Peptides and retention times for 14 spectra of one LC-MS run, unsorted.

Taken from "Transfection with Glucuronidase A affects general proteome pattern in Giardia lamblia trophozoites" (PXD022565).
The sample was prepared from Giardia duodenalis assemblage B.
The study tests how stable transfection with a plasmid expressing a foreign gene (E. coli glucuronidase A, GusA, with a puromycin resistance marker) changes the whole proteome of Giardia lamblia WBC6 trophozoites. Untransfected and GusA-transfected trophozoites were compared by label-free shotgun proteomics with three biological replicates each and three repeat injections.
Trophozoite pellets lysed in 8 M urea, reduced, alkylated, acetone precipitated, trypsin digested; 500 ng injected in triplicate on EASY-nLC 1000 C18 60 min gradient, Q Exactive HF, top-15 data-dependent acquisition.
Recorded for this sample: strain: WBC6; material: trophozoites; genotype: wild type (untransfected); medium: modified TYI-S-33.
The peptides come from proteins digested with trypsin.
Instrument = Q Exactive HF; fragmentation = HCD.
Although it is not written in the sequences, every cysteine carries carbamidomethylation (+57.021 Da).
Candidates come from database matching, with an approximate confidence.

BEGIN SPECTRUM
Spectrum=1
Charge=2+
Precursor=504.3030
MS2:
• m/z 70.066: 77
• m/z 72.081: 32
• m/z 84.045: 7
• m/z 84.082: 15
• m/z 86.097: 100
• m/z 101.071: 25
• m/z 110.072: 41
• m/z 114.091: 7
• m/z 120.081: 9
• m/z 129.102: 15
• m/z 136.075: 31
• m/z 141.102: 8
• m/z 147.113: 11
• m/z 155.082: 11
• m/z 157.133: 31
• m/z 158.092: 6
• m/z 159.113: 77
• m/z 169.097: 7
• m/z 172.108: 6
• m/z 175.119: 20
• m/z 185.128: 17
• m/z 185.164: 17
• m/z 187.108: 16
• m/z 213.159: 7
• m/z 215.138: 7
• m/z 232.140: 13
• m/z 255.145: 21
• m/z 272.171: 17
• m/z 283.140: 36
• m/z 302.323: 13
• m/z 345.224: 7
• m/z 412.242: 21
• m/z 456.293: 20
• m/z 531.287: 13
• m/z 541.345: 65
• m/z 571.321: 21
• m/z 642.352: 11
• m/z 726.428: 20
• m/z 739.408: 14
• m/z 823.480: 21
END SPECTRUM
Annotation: 175.119 is y1 | 345.224 is y3 | 541.345 is y5 | 726.428 is y7 | 823.480 is y8 | 412.242 is y8^2+ | 185.128 is b2 | 158.092 is y1-NH3 | 157.133 is a2 | 141.102 is AP-CO internal | 155.082 is PG internal | 169.097 is AP internal | 283.140 is PGQ internal | 70.066 is imm(P) | 72.081 is imm(V) | 84.045 is imm(Q-NH3) | 86.097 is imm(L/I) | 101.071 is imm(Q)
Matches:
1. LAPGQPVGLR [0.99]
Retention time: 25.0 min

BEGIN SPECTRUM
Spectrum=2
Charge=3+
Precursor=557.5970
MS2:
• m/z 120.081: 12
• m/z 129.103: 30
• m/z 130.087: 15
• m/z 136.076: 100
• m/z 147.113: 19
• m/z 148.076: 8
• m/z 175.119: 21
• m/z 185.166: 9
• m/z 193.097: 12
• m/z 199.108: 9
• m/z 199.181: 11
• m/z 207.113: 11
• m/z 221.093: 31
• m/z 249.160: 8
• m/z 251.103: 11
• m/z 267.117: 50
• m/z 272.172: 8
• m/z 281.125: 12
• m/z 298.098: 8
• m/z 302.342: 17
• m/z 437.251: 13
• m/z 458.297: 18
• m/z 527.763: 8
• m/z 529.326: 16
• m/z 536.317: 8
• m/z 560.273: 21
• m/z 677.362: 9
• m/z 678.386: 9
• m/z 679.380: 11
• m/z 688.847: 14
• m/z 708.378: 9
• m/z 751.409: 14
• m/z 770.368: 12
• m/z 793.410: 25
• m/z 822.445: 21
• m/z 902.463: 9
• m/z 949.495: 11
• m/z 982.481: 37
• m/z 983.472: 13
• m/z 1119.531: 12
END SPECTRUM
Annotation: 175.119 is y1 | 437.251 is y3 | 536.317 is y4 | 751.409 is y6 | 822.445 is y7 | 982.481 is y8 | 1119.531 is y9 | 560.273 is y9^2+ | 688.847 is y12^2+ | 770.368 is y13^2+ | 267.117 is a2 | 193.097 is YG-CO internal | 221.093 is YG internal | 298.098 is HC internal | 136.076 is imm(Y)
Matches:
1. MYGSLHCASQVVYR [0.99]
Retention time: 29.9 min

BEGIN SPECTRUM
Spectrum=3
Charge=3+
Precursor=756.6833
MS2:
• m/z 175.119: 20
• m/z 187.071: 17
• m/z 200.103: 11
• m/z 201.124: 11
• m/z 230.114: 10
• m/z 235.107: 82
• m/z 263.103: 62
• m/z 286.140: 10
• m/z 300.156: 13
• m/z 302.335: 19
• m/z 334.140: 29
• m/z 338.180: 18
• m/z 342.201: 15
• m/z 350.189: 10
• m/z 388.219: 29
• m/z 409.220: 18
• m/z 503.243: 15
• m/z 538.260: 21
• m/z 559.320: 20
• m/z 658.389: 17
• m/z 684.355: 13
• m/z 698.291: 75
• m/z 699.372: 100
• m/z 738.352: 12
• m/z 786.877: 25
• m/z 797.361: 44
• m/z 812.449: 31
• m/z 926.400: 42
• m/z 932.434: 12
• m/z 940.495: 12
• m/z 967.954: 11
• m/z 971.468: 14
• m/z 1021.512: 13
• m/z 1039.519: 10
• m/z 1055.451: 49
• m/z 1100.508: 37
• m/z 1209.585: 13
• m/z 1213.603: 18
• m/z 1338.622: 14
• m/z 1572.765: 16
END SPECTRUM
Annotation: 175.119 is y1 | 338.180 is y2 | 409.220 is y3 | 538.260 is y4 | 698.291 is y5 | 797.361 is y6 | 926.400 is y7 | 1055.451 is y8 | 286.140 is b5^2+ | 684.355 is b6 | 971.468 is b9 | 1100.508 is b10 | 1213.603 is b11
Matches:
1. KTDPELTADELEEVCEAYR [0.99]
Looks chimeric with: DFAAGAYPHEEYCVVSSLPR (3+), giving 263.103 is b2 | 334.140 is b3 | 559.320 is y5 | 658.389 is y6 | 1209.585 is y10
Retention time: 41.6 min

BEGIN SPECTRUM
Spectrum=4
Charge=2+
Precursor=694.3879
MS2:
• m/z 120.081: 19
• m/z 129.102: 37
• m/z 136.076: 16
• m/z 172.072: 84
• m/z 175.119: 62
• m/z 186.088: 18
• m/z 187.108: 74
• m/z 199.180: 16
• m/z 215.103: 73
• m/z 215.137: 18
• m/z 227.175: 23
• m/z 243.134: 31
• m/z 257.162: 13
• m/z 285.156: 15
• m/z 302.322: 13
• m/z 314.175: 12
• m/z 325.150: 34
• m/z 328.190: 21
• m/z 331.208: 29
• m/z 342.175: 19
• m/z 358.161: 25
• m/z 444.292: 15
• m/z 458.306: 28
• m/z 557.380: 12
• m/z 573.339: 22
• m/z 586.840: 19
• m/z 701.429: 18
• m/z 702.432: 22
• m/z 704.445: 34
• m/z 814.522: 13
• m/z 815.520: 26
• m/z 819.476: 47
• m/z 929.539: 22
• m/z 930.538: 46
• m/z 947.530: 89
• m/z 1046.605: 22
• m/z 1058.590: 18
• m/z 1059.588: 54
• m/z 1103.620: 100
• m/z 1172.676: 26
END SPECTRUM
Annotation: 175.119 is y1 | 331.208 is y3 | 444.292 is y4 | 557.380 is y5 | 704.445 is y6 | 819.476 is y7 | 947.530 is y8 | 1046.605 is y9 | 1103.620 is y10 | 172.072 is b2 | 285.156 is b3 | 342.175 is b4 | 325.150 is b4-NH3 | 257.162 is a3 | 199.180 is LL-CO internal | 227.175 is LL internal | 120.081 is imm(F)
Matches:
1. GNIGVQDFLLGVR [0.99]
Retention time: 50.1 min

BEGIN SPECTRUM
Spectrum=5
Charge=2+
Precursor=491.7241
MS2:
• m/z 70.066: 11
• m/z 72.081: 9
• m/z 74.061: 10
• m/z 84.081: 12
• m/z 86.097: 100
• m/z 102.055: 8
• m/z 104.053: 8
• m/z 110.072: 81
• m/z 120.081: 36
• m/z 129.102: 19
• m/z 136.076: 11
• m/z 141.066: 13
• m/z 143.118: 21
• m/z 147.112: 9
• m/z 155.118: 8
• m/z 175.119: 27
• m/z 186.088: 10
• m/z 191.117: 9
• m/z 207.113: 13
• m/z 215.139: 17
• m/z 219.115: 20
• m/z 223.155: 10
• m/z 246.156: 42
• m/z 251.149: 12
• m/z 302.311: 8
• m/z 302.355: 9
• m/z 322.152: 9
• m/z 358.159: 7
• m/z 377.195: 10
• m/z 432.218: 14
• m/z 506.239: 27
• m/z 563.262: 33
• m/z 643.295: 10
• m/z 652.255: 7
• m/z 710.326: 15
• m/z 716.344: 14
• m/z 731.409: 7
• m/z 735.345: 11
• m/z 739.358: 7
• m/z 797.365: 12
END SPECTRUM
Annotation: 175.119 is y1 | 246.156 is y2 | 432.218 is y4 | 563.262 is y5 | 710.326 is y6 | 797.365 is y7 | 186.088 is b3 | 104.053 is imm(M) | 120.081 is imm(F)
Matches:
1. GGASFMADAR [0.99]
Retention time: 22.5 min

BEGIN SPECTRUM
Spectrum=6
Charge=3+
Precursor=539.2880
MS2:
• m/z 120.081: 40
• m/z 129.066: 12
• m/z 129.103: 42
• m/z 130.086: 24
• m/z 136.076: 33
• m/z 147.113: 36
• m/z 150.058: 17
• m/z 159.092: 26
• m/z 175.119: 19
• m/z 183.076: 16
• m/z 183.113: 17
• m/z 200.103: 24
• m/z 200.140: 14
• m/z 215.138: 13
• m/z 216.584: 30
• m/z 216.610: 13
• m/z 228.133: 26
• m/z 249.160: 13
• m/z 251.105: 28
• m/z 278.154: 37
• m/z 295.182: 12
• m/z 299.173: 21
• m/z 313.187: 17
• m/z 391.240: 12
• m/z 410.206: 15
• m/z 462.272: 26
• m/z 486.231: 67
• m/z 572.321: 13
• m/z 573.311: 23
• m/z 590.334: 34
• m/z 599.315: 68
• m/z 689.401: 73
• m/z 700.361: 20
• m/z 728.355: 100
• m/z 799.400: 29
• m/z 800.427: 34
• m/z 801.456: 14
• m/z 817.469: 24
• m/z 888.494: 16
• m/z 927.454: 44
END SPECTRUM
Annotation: 147.113 is y1 | 278.154 is y2 | 391.240 is y3 | 462.272 is y4 | 590.334 is y5 | 689.401 is y6 | 888.494 is y8 | 486.231 is b4 | 599.315 is b5 | 728.355 is b6 | 799.400 is b7 | 927.454 is b8 | 129.103 is y1-H2O | 130.086 is y1-NH3 | 573.311 is y5-NH3 | 800.427 is y7-NH3 | 700.361 is a6 | 200.103 is AQ internal | 200.140 is QV-CO internal | 228.133 is QV internal | 299.173 is AQV internal | 313.187 is QAL internal
Matches:
1. AREELEAQVQALMK [0.99]
Retention time: 39.6 min

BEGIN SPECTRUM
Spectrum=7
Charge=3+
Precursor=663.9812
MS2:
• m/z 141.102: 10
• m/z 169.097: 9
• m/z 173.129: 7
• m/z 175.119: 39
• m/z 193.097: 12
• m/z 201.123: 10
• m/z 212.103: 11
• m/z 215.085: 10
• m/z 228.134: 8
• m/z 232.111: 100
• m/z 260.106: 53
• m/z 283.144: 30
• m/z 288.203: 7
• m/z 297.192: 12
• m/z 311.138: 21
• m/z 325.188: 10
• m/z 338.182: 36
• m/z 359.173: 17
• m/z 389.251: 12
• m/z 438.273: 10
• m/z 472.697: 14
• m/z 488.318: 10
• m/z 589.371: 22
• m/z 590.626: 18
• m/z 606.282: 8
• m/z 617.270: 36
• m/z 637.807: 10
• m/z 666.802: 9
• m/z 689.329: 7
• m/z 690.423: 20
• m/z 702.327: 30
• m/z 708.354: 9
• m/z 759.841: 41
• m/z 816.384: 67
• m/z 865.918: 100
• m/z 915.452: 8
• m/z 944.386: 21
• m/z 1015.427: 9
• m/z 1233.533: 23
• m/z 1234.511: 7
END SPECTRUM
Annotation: 175.119 is y1 | 689.329 is y5 | 637.807 is y11^2+ | 702.327 is y12^2+ | 759.841 is y13^2+ | 816.384 is y14^2+ | 865.918 is y15^2+ | 915.452 is y16^2+ | 260.106 is b2 | 359.173 is b3 | 232.111 is a2 | 228.134 is QV internal
Matches:
1. CVVLDEATAQVDRENDR [0.99]
Retention time: 31.4 min

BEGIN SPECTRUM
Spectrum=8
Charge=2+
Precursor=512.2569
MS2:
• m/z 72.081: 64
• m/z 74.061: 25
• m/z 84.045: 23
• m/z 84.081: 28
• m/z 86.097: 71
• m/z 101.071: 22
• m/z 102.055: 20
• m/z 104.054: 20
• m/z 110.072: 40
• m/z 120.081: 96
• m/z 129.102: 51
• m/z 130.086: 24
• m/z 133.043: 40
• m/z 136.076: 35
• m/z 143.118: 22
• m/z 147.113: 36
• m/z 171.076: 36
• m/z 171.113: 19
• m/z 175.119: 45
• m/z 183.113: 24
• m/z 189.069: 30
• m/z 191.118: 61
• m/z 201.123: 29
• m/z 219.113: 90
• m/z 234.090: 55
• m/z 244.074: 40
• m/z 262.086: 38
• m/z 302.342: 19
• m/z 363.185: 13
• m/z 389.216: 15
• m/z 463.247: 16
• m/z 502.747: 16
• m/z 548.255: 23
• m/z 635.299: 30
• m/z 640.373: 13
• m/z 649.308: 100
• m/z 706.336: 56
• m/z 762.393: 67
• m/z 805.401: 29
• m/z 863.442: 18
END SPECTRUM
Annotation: 147.113 is y1 | 463.247 is y4 | 635.299 is y6 | 706.336 is y7 | 805.401 is y8 | 219.113 is b2 | 389.216 is b4 | 129.102 is y1-H2O | 130.086 is y1-NH3 | 191.118 is a2 | 72.081 is imm(V) | 74.061 is imm(T) | 84.045 is imm(Q-NH3) | 84.081 is imm(K-NH3) | 101.071 is imm(Q) | 120.081 is imm(F)
Matches:
1. FAVAGDSQTK [0.99]
Retention time: 16.8 min

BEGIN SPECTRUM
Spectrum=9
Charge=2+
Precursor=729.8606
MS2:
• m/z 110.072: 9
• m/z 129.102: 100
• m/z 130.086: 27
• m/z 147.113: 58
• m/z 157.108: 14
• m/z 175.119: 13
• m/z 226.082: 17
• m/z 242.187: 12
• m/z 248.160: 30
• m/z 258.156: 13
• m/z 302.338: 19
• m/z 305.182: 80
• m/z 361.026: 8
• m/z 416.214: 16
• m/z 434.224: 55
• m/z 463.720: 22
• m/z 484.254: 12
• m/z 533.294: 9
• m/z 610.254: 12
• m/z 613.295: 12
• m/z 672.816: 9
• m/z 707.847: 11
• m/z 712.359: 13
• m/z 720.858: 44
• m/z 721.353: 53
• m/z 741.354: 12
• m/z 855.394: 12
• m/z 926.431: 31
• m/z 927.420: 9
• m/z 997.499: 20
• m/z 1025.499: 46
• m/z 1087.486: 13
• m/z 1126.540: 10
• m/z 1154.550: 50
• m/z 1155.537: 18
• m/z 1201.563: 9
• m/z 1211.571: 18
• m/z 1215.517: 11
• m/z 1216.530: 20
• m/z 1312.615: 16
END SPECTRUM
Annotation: 147.113 is y1 | 248.160 is y2 | 305.182 is y3 | 434.224 is y4 | 533.294 is y5 | 1201.563 is y11 | 258.156 is b2 | 484.254 is b4 | 613.295 is b5 | 741.354 is b6 | 855.394 is b7 | 926.431 is b8 | 463.720 is b8^2+ | 1025.499 is b9 | 1154.550 is b10 | 1211.571 is b11 | 1312.615 is b12 | 129.102 is y1-H2O | 130.086 is y1-NH3 | 416.214 is y4-H2O | 1087.486 is y10-NH3 | 720.858 is p-H2O^2+ | 721.353 is p-NH3^2+
Matches:
1. RTPEEQNAVEGTK [0.99]
Retention time: 13.0 min

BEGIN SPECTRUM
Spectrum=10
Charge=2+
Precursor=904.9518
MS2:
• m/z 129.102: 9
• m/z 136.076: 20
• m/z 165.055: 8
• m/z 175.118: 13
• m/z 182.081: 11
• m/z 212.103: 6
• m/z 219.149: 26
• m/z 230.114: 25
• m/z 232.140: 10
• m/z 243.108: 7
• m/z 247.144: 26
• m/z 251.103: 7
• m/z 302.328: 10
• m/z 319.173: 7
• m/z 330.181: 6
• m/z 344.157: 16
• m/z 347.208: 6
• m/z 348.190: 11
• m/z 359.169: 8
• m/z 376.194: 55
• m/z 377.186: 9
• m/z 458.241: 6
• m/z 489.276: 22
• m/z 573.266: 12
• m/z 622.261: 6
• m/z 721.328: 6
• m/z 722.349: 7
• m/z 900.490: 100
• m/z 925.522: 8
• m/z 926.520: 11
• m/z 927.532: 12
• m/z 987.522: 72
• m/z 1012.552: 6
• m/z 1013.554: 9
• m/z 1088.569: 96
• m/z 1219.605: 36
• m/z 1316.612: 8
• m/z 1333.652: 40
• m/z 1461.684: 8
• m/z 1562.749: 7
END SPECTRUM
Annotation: 175.118 is y1 | 232.140 is y2 | 319.173 is y3 | 376.194 is y4 | 489.276 is y5 | 900.490 is y9 | 987.522 is y10 | 1088.569 is y11 | 1219.605 is y12 | 1333.652 is y13 | 1562.749 is y15 | 247.144 is b2 | 348.190 is b3 | 721.328 is b6 | 359.169 is y4-NH3 | 1316.612 is y13-NH3 | 722.349 is y14-H2O^2+ | 330.181 is b3-H2O | 458.241 is b4-H2O | 573.266 is b5-NH3 | 219.149 is a2 | 212.103 is TQ-H2O internal | 230.114 is TQ internal | 243.108 is QN internal | 344.157 is TQN internal
Matches:
1. VFTQNMTSPSNLIGSGR [0.99]
Retention time: 37.8 min

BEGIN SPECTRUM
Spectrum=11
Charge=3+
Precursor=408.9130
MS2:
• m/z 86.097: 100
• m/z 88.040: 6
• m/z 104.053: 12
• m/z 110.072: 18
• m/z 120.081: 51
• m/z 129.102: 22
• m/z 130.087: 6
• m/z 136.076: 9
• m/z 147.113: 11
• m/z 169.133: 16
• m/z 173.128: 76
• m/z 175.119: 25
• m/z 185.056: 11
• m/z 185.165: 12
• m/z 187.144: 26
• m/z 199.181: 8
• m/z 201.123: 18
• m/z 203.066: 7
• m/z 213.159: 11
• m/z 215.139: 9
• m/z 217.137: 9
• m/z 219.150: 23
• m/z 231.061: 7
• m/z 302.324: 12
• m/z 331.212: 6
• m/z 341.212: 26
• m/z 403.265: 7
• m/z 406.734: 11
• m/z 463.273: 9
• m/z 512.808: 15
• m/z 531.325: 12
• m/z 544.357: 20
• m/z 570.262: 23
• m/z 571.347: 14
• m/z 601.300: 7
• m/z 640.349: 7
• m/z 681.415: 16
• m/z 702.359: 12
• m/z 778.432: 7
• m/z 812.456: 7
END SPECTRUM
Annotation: 175.119 is y1 | 544.357 is y5 | 681.415 is y6 | 341.212 is y6^2+ | 812.456 is y7 | 406.734 is y7^2+ | 463.273 is y8^2+ | 512.808 is y9^2+ | 201.123 is b2 | 173.128 is a2 | 185.165 is IV-CO internal | 213.159 is IV internal | 86.097 is imm(L/I) | 104.053 is imm(M) | 110.072 is imm(H)
Matches:
1. SIVLMHGALKR [0.99]
Retention time: 24.6 min

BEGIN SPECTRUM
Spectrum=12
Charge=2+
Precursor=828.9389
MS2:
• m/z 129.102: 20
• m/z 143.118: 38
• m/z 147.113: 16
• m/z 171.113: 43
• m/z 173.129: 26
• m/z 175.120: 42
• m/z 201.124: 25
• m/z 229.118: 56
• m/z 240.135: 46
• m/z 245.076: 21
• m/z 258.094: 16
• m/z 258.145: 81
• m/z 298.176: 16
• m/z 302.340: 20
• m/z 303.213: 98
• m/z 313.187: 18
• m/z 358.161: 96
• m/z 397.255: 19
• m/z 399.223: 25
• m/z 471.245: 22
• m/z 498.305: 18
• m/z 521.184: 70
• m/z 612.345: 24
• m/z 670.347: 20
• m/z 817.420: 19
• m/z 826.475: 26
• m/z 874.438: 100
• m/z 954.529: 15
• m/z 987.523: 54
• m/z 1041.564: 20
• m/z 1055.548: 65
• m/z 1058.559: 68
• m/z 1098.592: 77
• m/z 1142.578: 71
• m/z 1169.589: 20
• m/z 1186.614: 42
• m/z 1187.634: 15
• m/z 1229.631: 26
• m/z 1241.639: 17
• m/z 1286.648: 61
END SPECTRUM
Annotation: 147.113 is y1 | 397.255 is y3 | 498.305 is y4 | 612.345 is y5 | 826.475 is y7 | 954.529 is y8 | 1041.564 is y9 | 1098.592 is y10 | 1229.631 is y11 | 1286.648 is y12 | 171.113 is b2 | 258.145 is b3 | 129.102 is y1-H2O | 240.135 is b3-H2O | 143.118 is a2
Matches:
1. AVSLGMGSQTINTHLK [0.99]
Retention time: 32.4 min

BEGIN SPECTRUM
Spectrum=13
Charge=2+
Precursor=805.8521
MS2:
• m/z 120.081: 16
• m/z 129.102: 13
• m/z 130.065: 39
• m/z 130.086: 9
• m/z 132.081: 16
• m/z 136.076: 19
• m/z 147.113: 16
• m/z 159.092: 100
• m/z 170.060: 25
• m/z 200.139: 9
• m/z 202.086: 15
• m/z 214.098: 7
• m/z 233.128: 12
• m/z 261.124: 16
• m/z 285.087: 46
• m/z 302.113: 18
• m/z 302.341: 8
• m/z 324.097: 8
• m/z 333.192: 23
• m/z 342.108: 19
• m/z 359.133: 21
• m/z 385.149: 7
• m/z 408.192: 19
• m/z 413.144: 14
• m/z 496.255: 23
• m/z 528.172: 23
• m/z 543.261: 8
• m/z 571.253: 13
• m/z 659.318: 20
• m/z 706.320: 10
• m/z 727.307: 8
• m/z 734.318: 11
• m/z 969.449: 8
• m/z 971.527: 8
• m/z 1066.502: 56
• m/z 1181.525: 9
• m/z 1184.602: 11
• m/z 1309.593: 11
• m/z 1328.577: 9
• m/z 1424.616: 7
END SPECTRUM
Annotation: 147.113 is y1 | 333.192 is y2 | 496.255 is y3 | 659.318 is y4 | 969.449 is y6 | 1066.502 is y7 | 1181.525 is y8 | 1309.593 is y10 | 1424.616 is y11 | 302.113 is b2 | 359.133 is b3 | 129.102 is y1-H2O | 130.086 is y1-NH3 | 233.128 is PY-CO internal | 261.124 is PY internal | 408.192 is PYF internal | 571.253 is PYFY internal | 734.318 is PYFYY internal | 120.081 is imm(F) | 136.076 is imm(Y) | 159.092 is imm(W)
Matches:
1. WDGADPYFYYWK [0.99]
Retention time: 48.1 min

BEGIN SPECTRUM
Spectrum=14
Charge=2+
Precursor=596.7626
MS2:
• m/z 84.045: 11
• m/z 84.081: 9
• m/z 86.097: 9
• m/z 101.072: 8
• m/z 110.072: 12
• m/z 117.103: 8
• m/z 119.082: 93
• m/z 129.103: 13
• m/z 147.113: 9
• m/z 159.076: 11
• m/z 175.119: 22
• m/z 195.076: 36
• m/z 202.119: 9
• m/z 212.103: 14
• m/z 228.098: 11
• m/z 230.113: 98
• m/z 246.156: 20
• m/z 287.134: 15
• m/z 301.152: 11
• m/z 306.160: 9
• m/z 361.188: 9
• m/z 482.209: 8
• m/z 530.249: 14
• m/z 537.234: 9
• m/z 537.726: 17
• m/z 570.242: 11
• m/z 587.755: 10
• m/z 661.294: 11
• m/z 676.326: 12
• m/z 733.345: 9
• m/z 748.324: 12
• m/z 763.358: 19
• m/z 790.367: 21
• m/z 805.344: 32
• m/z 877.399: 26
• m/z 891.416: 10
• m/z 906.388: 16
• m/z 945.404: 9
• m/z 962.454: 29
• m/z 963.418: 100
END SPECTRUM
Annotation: 175.119 is y1 | 306.160 is y2 | 530.249 is y4 | 661.294 is y5 | 748.324 is y6 | 805.344 is y7 | 906.388 is y8 | 963.418 is y9 | 482.209 is y9^2+ | 230.113 is b2 | 287.134 is b3 | 945.404 is y9-H2O | 537.234 is y10-H2O^2+ | 537.726 is y10-NH3^2+ | 212.103 is b2-H2O | 202.119 is a2 | 587.755 is p-H2O^2+ | 84.045 is imm(Q-NH3) | 101.072 is imm(Q) | 110.072 is imm(H)
Matches:
1. TQGTGSMSHMR [0.99]
Looks chimeric with: GTSASGGGEVTDR (2+), giving 159.076 is b2 | 676.326 is y6 | 733.345 is y7 | 790.367 is y8 | 877.399 is y9
Retention time: 12.7 min